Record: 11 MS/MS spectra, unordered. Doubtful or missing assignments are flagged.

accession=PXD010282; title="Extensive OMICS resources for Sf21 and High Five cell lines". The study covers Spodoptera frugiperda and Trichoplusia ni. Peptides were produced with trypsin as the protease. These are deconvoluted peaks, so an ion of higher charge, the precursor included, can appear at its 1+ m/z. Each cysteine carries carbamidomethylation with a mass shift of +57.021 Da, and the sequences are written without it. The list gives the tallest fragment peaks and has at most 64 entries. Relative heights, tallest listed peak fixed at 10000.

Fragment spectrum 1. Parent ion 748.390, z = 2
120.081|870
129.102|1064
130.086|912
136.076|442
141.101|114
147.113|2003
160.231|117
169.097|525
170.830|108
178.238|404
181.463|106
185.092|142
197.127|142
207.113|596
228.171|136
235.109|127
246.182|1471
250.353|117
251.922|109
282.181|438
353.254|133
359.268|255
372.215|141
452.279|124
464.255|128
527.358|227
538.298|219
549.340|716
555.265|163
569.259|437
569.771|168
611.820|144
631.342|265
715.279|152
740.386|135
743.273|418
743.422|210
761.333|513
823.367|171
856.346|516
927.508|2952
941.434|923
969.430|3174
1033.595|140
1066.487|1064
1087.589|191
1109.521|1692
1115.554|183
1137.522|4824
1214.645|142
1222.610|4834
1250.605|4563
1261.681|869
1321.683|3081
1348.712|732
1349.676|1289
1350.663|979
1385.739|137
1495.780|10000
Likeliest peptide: FSGGNEEILPALVK, carrying a sodium ion in place of a proton (+21.982 Da) at an undetermined site - 90%
Source protein: Trifunctional enzyme subunit alpha, mitochondrial (LOC113493488, A0A7E5VG73); Species: Trichoplusia ni; Measured neutral mass: 1494.765 Da
Assignments:
120.081|870 (immonium F)
129.102|1064 (y1-18)
130.086|912 (y1-17)
136.076|442 (unassigned)
141.101|114 (internal PA-28)
147.113|2003 (y1)
160.231|117 (unassigned)
169.097|525 (internal PA)
170.830|108 (unassigned)
178.238|404 (unassigned)
181.463|106 (unassigned)
185.092|142 (unassigned)
197.127|142 (unassigned)
207.113|596 (a2)
228.171|136 (y2-18)
235.109|127 (b2)
246.182|1471 (y2)
250.353|117 (unassigned)
251.922|109 (unassigned)
282.181|438 (internal LPA)
353.254|133 (unassigned)
359.268|255 (y3)
372.215|141 (unassigned)
452.279|124 (unassigned)
464.255|128 (unassigned)
527.358|227 (y5)
538.298|219 (unassigned)
549.340|716 (unassigned)
555.265|163 (unassigned)
569.259|437 (unassigned)
569.771|168 (unassigned)
611.820|144 (unassigned)
631.342|265 (y12^2)
715.279|152 (unassigned)
740.386|135 (unassigned)
743.273|418 (unassigned)
743.422|210 (unassigned)
761.333|513 (unassigned)
823.367|171 (unassigned)
856.346|516 (b8)
927.508|2952 (unassigned)
941.434|923 (a9)
969.430|3174 (b9)
1033.595|140 (y9)
1066.487|1064 (b10)
1087.589|191 (unassigned)
1109.521|1692 (a11)
1115.554|183 (unassigned)
1137.522|4824 (b11)
1214.645|142 (unassigned)
1222.610|4834 (a12)
1250.605|4563 (b12)
1261.681|869 (y12)
1321.683|3081 (a13)
1348.712|732 (y13)
1349.676|1289 (b13)
1350.663|979 (unassigned)
1385.739|137 (unassigned)
1495.780|10000 (precursor)

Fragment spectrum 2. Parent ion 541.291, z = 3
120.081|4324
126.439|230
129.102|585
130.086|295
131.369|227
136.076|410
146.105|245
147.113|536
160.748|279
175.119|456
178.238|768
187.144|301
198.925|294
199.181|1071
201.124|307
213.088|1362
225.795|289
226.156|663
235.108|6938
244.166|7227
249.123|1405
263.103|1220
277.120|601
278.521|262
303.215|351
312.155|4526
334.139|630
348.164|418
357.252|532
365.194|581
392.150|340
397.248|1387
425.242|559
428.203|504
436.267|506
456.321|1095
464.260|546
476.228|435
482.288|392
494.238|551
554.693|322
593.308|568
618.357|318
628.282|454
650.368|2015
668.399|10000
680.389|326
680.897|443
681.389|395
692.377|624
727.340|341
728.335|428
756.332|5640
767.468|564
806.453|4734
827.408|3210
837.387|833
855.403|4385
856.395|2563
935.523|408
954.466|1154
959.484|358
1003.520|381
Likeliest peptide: N[+0.9840]FEVHQVVPDVIPK - 99%
Source protein: Protein D2-like isoform X1 (LOC113503210, A0A7E5WJL8); Species: Trichoplusia ni; Measured neutral mass: 1620.851 Da
Assignments:
120.081|4324 (immonium F)
126.439|230 (unassigned)
129.102|585 (y1-18)
130.086|295 (y1-17)
131.369|227 (unassigned)
136.076|410 (unassigned)
146.105|245 (unassigned)
147.113|536 (y1)
160.748|279 (unassigned)
175.119|456 (unassigned)
178.238|768 (unassigned)
187.144|301 (unassigned)
198.925|294 (unassigned)
199.181|1071 (unassigned)
201.124|307 (unassigned)
213.088|1362 (internal PD)
225.795|289 (unassigned)
226.156|663 (y2-18)
235.108|6938 (a2)
244.166|7227 (y2)
249.123|1405 (internal FE-28)
263.103|1220 (b2)
277.120|601 (internal FE)
278.521|262 (unassigned)
303.215|351 (unassigned)
312.155|4526 (internal VPD)
334.139|630 (unassigned)
348.164|418 (unassigned)
357.252|532 (y3)
365.194|581 (internal VHQ)
392.150|340 (b3)
397.248|1387 (unassigned)
425.242|559 (internal PDVI)
428.203|504 (b7^2)
436.267|506 (unassigned)
456.321|1095 (y4)
464.260|546 (internal VHQV)
476.228|435 (unassigned)
482.288|392 (unassigned)
494.238|551 (internal EVHQ)
554.693|322 (unassigned)
593.308|568 (unassigned)
618.357|318 (unassigned)
628.282|454 (b5)
650.368|2015 (unassigned)
668.399|10000 (y6)
680.389|326 (y12^2)
680.897|443 (unassigned)
681.389|395 (unassigned)
692.377|624 (unassigned)
727.340|341 (unassigned)
728.335|428 (a6)
756.332|5640 (b6)
767.468|564 (y7)
806.453|4734 (unassigned)
827.408|3210 (a7)
837.387|833 (b7-18)
855.403|4385 (b7)
856.395|2563 (unassigned)
935.523|408 (unassigned)
954.466|1154 (b8)
959.484|358 (unassigned)
1003.520|381 (unassigned)

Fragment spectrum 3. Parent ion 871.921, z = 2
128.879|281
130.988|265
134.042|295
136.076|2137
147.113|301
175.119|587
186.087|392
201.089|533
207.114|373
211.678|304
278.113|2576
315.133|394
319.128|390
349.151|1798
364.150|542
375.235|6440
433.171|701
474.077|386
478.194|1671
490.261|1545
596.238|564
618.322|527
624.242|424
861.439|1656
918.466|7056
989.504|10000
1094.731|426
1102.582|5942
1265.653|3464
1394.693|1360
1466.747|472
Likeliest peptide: YNAEYIAGGSVQN[+0.9840]SLR - 98%
Source protein: Adenosine kinase (LOC113503681, A0A7E5WMF2); Species: Trichoplusia ni; Measured neutral mass: 1741.827 Da
Assignments:
128.879|281 (unassigned)
130.988|265 (unassigned)
134.042|295 (unassigned)
136.076|2137 (immonium Y)
147.113|301 (unassigned)
175.119|587 (y1)
186.087|392 (internal NA)
201.089|533 (internal AE)
207.114|373 (unassigned)
211.678|304 (unassigned)
278.113|2576 (b2)
315.133|394 (unassigned)
319.128|390 (unassigned)
349.151|1798 (b3)
364.150|542 (internal AEY)
375.235|6440 (y3)
433.171|701 (unassigned)
474.077|386 (unassigned)
478.194|1671 (b4)
490.261|1545 (y4)
596.238|564 (unassigned)
618.322|527 (y5)
624.242|424 (unassigned)
861.439|1656 (y8)
918.466|7056 (y9)
989.504|10000 (y10)
1094.731|426 (unassigned)
1102.582|5942 (y11)
1265.653|3464 (y12)
1394.693|1360 (y13)
1466.747|472 (unassigned)

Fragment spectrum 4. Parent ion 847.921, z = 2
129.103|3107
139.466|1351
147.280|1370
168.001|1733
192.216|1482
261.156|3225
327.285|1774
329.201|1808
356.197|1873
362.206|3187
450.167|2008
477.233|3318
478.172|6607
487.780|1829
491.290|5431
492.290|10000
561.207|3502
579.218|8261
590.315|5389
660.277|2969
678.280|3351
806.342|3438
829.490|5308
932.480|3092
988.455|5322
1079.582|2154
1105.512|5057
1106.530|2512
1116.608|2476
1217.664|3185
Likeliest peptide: N[-17.0265]NEHTVQSLVLDTNK - 35%; alternatively NN[-17.0265]EHTVQSLVLDTNK - 35%; alternatively anything else - 30%
These differ only in where the modification sits.
Measured neutral mass: 1693.827 Da
Assignments (top candidate):
129.103|3107 (y1-18)
139.466|1351 (unassigned)
147.280|1370 (unassigned)
168.001|1733 (unassigned)
192.216|1482 (unassigned)
261.156|3225 (y2)
327.285|1774 (unassigned)
329.201|1808 (unassigned)
356.197|1873 (unassigned)
362.206|3187 (y3)
450.167|2008 (unassigned)
477.233|3318 (y4)
478.172|6607 (b4)
487.780|1829 (unassigned)
491.290|5431 (unassigned)
492.290|10000 (unassigned)
561.207|3502 (b5-18)
579.218|8261 (b5)
590.315|5389 (y5)
660.277|2969 (b6-18)
678.280|3351 (b6)
806.342|3438 (b7)
829.490|5308 (unassigned)
932.480|3092 (unassigned)
988.455|5322 (b9-18)
1079.582|2154 (unassigned)
1105.512|5057 (b10)
1106.530|2512 (unassigned)
1116.608|2476 (y10)
1217.664|3185 (y11)

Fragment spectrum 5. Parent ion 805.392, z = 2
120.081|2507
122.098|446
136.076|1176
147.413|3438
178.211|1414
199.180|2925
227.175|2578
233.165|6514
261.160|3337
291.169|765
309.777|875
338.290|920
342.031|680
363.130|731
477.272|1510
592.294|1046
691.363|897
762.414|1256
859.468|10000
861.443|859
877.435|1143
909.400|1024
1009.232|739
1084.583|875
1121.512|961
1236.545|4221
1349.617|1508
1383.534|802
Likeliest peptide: LFIDN[+0.9840]EWVDSVSGK - 95%
Measured neutral mass: 1608.769 Da
Assignments:
120.081|2507 (immonium F)
122.098|446 (unassigned)
136.076|1176 (unassigned)
147.413|3438 (unassigned)
178.211|1414 (unassigned)
199.180|2925 (unassigned)
227.175|2578 (unassigned)
233.165|6514 (a2)
261.160|3337 (b2)
291.169|765 (y3)
309.777|875 (unassigned)
338.290|920 (unassigned)
342.031|680 (unassigned)
363.130|731 (unassigned)
477.272|1510 (y5)
592.294|1046 (y6)
691.363|897 (y7)
762.414|1256 (unassigned)
859.468|10000 (unassigned)
861.443|859 (unassigned)
877.435|1143 (y8)
909.400|1024 (unassigned)
1009.232|739 (unassigned)
1084.583|875 (unassigned)
1121.512|961 (y10)
1236.545|4221 (y11)
1349.617|1508 (y12)
1383.534|802 (unassigned)

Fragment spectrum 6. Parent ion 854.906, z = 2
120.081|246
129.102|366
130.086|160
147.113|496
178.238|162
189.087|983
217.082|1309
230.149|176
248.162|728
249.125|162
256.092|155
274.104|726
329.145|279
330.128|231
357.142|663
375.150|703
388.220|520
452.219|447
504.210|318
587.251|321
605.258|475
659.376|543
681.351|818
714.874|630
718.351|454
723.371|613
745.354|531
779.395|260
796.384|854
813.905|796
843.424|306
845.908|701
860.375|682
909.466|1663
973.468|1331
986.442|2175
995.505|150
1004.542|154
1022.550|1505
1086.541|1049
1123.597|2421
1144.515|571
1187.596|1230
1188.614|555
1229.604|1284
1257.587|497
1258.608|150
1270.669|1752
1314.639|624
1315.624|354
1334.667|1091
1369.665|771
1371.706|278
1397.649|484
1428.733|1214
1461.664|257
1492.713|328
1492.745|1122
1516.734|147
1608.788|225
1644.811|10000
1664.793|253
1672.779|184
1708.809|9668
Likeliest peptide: SEGTFTIIDTGIGM[+15.9949]TK plus a sodium ion in place of a proton (+21.982 Da), site not determined - 90%
Source protein: Heat shock protein 83 (LOC113496266, A0A7E5VSK5); Species: Trichoplusia ni; Measured neutral mass: 1707.797 Da
Assignments:
120.081|246 (immonium F)
129.102|366 (y1-18)
130.086|160 (y1-17)
147.113|496 (y1)
178.238|162 (unassigned)
189.087|983 (a2)
217.082|1309 (b2)
230.149|176 (y2-18)
248.162|728 (y2)
249.125|162 (unassigned)
256.092|155 (b3-18)
274.104|726 (b3)
329.145|279 (unassigned)
330.128|231 (unassigned)
357.142|663 (b4-18)
375.150|703 (b4)
388.220|520 (y4-64)
452.219|447 (y4)
504.210|318 (b5-18)
587.251|321 (unassigned)
605.258|475 (b6-18)
659.376|543 (y7-64)
681.351|818 (unassigned)
714.874|630 (unassigned)
718.351|454 (y13^2)
723.371|613 (y7)
745.354|531 (unassigned)
779.395|260 (unassigned)
796.384|854 (y8-64)
813.905|796 (unassigned)
843.424|306 (unassigned)
845.908|701 (precursor-18^2)
860.375|682 (y8)
909.466|1663 (y9-64)
973.468|1331 (y9)
986.442|2175 (b9)
995.505|150 (unassigned)
1004.542|154 (unassigned)
1022.550|1505 (y10-64)
1086.541|1049 (y10)
1123.597|2421 (y11-64)
1144.515|571 (b11)
1187.596|1230 (y11)
1188.614|555 (unassigned)
1229.604|1284 (a12)
1257.587|497 (b12)
1258.608|150 (unassigned)
1270.669|1752 (y12-64)
1314.639|624 (b13)
1315.624|354 (unassigned)
1334.667|1091 (y12)
1369.665|771 (unassigned)
1371.706|278 (y13-64)
1397.649|484 (b14-64)
1428.733|1214 (y14-64)
1461.664|257 (b14)
1492.713|328 (unassigned)
1492.745|1122 (y14)
1516.734|147 (unassigned)
1608.788|225 (unassigned)
1644.811|10000 (unassigned)
1664.793|253 (unassigned)
1672.779|184 (unassigned)
1708.809|9668 (precursor)

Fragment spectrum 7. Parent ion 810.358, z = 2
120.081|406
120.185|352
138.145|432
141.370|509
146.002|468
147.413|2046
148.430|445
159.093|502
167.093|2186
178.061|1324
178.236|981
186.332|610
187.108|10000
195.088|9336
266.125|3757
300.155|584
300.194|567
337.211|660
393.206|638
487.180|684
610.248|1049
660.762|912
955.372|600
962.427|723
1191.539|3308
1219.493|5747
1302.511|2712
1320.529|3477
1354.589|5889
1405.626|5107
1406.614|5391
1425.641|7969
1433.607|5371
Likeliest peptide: GHAYTQYNFDTLPA, carrying a sodium ion in place of a proton (+21.982 Da) at an undetermined site - 90%
Source protein: NPC intracellular cholesterol transporter 1 isoform X1 (LOC113497190, A0A7E5VWB4); Species: Trichoplusia ni; Measured neutral mass: 1618.701 Da
Assignments:
120.081|406 (immonium F)
120.185|352 (unassigned)
138.145|432 (unassigned)
141.370|509 (unassigned)
146.002|468 (unassigned)
147.413|2046 (unassigned)
148.430|445 (unassigned)
159.093|502 (unassigned)
167.093|2186 (a2)
178.061|1324 (unassigned)
178.236|981 (unassigned)
186.332|610 (unassigned)
187.108|10000 (y2)
195.088|9336 (b2)
266.125|3757 (b3)
300.155|584 (unassigned)
300.194|567 (y3)
337.211|660 (unassigned)
393.206|638 (unassigned)
487.180|684 (unassigned)
610.248|1049 (b10^2)
660.762|912 (b11^2)
955.372|600 (unassigned)
962.427|723 (y8)
1191.539|3308 (y10)
1219.493|5747 (b10)
1302.511|2712 (b11-18)
1320.529|3477 (b11)
1354.589|5889 (y11)
1405.626|5107 (a12)
1406.614|5391 (unassigned)
1425.641|7969 (y12)
1433.607|5371 (b12)

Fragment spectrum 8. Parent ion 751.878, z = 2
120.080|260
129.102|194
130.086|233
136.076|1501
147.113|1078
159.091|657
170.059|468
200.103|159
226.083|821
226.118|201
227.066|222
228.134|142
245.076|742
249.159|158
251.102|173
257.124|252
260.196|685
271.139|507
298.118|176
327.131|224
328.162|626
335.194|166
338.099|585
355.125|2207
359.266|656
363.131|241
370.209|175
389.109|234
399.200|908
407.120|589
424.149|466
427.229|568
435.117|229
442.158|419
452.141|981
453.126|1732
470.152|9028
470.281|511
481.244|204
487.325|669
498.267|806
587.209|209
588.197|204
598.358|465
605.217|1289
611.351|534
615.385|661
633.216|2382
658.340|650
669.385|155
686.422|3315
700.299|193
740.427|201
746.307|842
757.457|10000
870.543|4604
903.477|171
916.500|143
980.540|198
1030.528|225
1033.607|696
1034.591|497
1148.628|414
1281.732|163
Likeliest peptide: [-18.0106]-ENEDYIAAQQVLK - 75%; alternatively anything else - 25%
Measured neutral mass: 1501.741 Da
Assignments:
120.080|260 (unassigned)
129.102|194 (y1-18)
130.086|233 (y1-17)
136.076|1501 (immonium Y)
147.113|1078 (y1)
159.091|657 (unassigned)
170.059|468 (unassigned)
200.103|159 (internal AQ)
226.083|821 (b2)
226.118|201 (unassigned)
227.066|222 (internal ED-18)
228.134|142 (internal QV)
245.076|742 (internal ED)
249.159|158 (unassigned)
251.102|173 (unassigned)
257.124|252 (internal QQ)
260.196|685 (y2)
271.139|507 (internal AAQ)
298.118|176 (unassigned)
327.131|224 (a3)
328.162|626 (internal AQQ)
335.194|166 (unassigned)
338.099|585 (b3-17)
355.125|2207 (b3)
359.266|656 (y3)
363.131|241 (unassigned)
370.209|175 (unassigned)
389.109|234 (unassigned)
399.200|908 (internal AAQQ)
407.120|589 (unassigned)
424.149|466 (unassigned)
427.229|568 (internal AQQV)
435.117|229 (unassigned)
442.158|419 (a4)
452.141|981 (b4-18)
453.126|1732 (b4-17)
470.152|9028 (b4)
470.281|511 (unassigned)
481.244|204 (unassigned)
487.325|669 (y4)
498.267|806 (unassigned)
587.209|209 (unassigned)
588.197|204 (unassigned)
598.358|465 (y5-17)
605.217|1289 (a5)
611.351|534 (unassigned)
615.385|661 (y5)
633.216|2382 (b5)
658.340|650 (unassigned)
669.385|155 (unassigned)
686.422|3315 (y6)
700.299|193 (unassigned)
740.427|201 (y7-17)
746.307|842 (b6)
757.457|10000 (y7)
870.543|4604 (y8)
903.477|171 (unassigned)
916.500|143 (unassigned)
980.540|198 (unassigned)
1030.528|225 (unassigned)
1033.607|696 (y9)
1034.591|497 (unassigned)
1148.628|414 (y10)
1281.732|163 (unassigned)

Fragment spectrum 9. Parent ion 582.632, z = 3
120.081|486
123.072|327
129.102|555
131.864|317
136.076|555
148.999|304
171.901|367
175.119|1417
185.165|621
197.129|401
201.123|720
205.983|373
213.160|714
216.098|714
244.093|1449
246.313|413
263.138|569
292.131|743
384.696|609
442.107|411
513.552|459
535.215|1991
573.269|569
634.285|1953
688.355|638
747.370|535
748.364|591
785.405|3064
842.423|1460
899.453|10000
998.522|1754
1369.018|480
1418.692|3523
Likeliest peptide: NEYQVLVGGPNNWVR selected as M+1 - 99%
Source protein: Uncharacterized protein LOC113496986 isoform X1 (LOC113496986, A0A7E5VV43); Species: Trichoplusia ni; Measured neutral mass: 1744.874 Da (M+1 peak)
Assignments:
120.081|486 (unassigned)
123.072|327 (unassigned)
129.102|555 (unassigned)
131.864|317 (unassigned)
136.076|555 (immonium Y)
148.999|304 (unassigned)
171.901|367 (unassigned)
175.119|1417 (y1)
185.165|621 (internal VL-28)
197.129|401 (unassigned)
201.123|720 (unassigned)
205.983|373 (unassigned)
213.160|714 (internal VL)
216.098|714 (a2)
244.093|1449 (b2)
246.313|413 (unassigned)
263.138|569 (unassigned)
292.131|743 (internal YQ)
384.696|609 (y6-17^2)
442.107|411 (unassigned)
513.552|459 (unassigned)
535.215|1991 (b4)
573.269|569 (unassigned)
634.285|1953 (b5)
688.355|638 (y5)
747.370|535 (b6)
748.364|591 (unassigned)
785.405|3064 (y6)
842.423|1460 (y7)
899.453|10000 (y8)
998.522|1754 (y9)
1369.018|480 (unassigned)
1418.692|3523 (unassigned)

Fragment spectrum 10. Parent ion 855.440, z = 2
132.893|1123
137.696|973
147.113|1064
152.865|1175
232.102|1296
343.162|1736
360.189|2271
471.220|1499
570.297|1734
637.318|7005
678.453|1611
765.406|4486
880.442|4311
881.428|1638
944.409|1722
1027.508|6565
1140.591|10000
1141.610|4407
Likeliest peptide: LNN[+0.9840]QVLFDKPTYEK - 60%; alternatively LN[+0.9840]NQVLFDKPTYEK - 35%
These differ only in where the modification sits.
Measured neutral mass: 1708.865 Da
Assignments (top candidate):
132.893|1123 (unassigned)
137.696|973 (unassigned)
147.113|1064 (y1)
152.865|1175 (unassigned)
232.102|1296 (unassigned)
343.162|1736 (b3)
360.189|2271 (unassigned)
471.220|1499 (b4)
570.297|1734 (b5)
637.318|7005 (y5)
678.453|1611 (unassigned)
765.406|4486 (y6)
880.442|4311 (y7)
881.428|1638 (unassigned)
944.409|1722 (unassigned)
1027.508|6565 (y8)
1140.591|10000 (y9)
1141.610|4407 (unassigned)

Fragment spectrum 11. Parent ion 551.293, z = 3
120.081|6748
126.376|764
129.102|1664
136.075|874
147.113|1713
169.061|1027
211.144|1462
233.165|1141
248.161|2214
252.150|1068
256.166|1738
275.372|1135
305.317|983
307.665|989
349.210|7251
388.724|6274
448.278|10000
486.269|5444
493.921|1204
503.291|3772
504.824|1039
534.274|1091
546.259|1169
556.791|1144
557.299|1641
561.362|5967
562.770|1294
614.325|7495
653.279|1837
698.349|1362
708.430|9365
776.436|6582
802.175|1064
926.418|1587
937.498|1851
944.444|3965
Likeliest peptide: IRSEQTNN[+0.9840]FIVTTK - 65%; alternatively IRSEQTN[+0.9840]NFIVTTK - 30%
These differ only in where the modification sits.
Source protein: Eukaryotic translation initiation factor 5B isoform X1 (LOC113501087, A0A7E5WB13); Species: Trichoplusia ni; Measured neutral mass: 1650.857 Da
Assignments (top candidate):
120.081|6748 (immonium F)
126.376|764 (unassigned)
129.102|1664 (y1-18)
136.075|874 (unassigned)
147.113|1713 (y1)
169.061|1027 (unassigned)
211.144|1462 (unassigned)
233.165|1141 (unassigned)
248.161|2214 (y2)
252.150|1068 (unassigned)
256.166|1738 (unassigned)
275.372|1135 (unassigned)
305.317|983 (unassigned)
307.665|989 (b5^2)
349.210|7251 (y3)
388.724|6274 (unassigned)
448.278|10000 (y4)
486.269|5444 (b4)
493.921|1204 (unassigned)
503.291|3772 (unassigned)
504.824|1039 (unassigned)
534.274|1091 (unassigned)
546.259|1169 (b9^2)
556.791|1144 (unassigned)
557.299|1641 (unassigned)
561.362|5967 (y5)
562.770|1294 (unassigned)
614.325|7495 (b5)
653.279|1837 (unassigned)
698.349|1362 (b6-17)
708.430|9365 (y6)
776.436|6582 (unassigned)
802.175|1064 (unassigned)
926.418|1587 (unassigned)
937.498|1851 (y8)
944.444|3965 (b8)